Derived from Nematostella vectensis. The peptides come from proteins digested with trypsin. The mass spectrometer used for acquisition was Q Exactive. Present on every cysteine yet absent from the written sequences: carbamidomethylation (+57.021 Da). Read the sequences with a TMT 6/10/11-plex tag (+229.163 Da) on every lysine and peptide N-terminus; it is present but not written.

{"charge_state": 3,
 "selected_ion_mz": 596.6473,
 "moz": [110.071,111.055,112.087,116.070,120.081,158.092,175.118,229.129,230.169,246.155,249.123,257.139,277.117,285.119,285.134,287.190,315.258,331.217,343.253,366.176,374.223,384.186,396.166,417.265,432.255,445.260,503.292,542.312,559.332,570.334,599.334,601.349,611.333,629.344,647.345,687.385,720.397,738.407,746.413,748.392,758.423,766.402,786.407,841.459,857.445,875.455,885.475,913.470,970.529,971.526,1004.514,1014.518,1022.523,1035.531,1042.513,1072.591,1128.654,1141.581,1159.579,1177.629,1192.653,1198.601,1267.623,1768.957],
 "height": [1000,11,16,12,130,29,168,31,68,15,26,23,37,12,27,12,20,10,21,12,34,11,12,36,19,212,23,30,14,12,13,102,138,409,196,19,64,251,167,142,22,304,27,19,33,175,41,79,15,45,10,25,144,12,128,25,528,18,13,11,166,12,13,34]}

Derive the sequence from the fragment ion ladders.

Taking the precursor at m/z 596.6473 with its charge of 3+, we get a neutral mass of 1786.920 Da.

Series: y; read from: C-terminus; start: water plus a proton (19.018):
y1 175.118: +156.100 = R
y2 246.155: +71.037 = A
y4 432.255: +186.100 = perhaps S + V (order unknown)
y5 503.292: +71.037 = A
y7 647.345: +144.053 = perhaps G + S (order unknown)
y8 746.413: +99.068 = V
y9 875.455: +129.042 = E
y10 1022.523: +147.068 = F
y11 1159.579: +137.056 = H
Difference between MH+ and the last y ion: 628.35 = a gap, left open

From the N-terminus, the b series, with one proton (1.007) as its origin:
b1 287.190: +286.183 = G with the terminal +229.16
b2 374.223: +87.033 = S
b3 445.260: +71.037 = A
b4 542.312: +97.052 = P
b5 629.344: +87.032 = S
b6 766.402: +137.058 = H
b7 913.470: +147.068 = F
b8 1042.513: +129.043 = E
b9 1141.581: +99.068 = V
b10 1198.601: +57.020 = G

Given the precursor mass, the b ion at 1198.601 and the y ion at 503.292 break bonds that are 87.04 apart: S

These singly charged ions give only part of the sequence: GSAPSHFEVGSA[gap 186.100]AR.

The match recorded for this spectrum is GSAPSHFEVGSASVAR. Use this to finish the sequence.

186.100: SV, 186.100 by calculation
The whole peptide comes to 1786.917 Da, against 1786.920 measured.

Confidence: 99%
Fragment assignments: y1+ 175.118; y2+ 246.155; y4+ 432.255; y5+ 503.292; y7+ 647.345; y8+ 746.413; y9+ 875.455; y10+ 1022.523; y11+ 1159.579; b1+ 287.190; b2+ 374.223; b3+ 445.260; b4+ 542.312; b5+ 629.344; b6+ 766.402; b7+ 913.470; b8+ 1042.513; b9+ 1141.581; b10+ 1198.601; y1-NH3+ 158.092; y2-NH3+ 229.129; y9-H2O+ 857.445; y10-H2O+ 1004.514; b5-H2O+ 611.333; b6-H2O+ 748.392; b11-H2O+ 1267.623; a3+ 417.265; a5+ 601.349; a6+ 738.407; a7+ 885.475; a8+ 1014.518; int. FE-CO 249.123; int. HF-CO 257.139; int. FE 277.117; int. HF 285.134; H immonium 110.071; R-NH3 immonium 112.087; F immonium 120.081; tag ion 230.169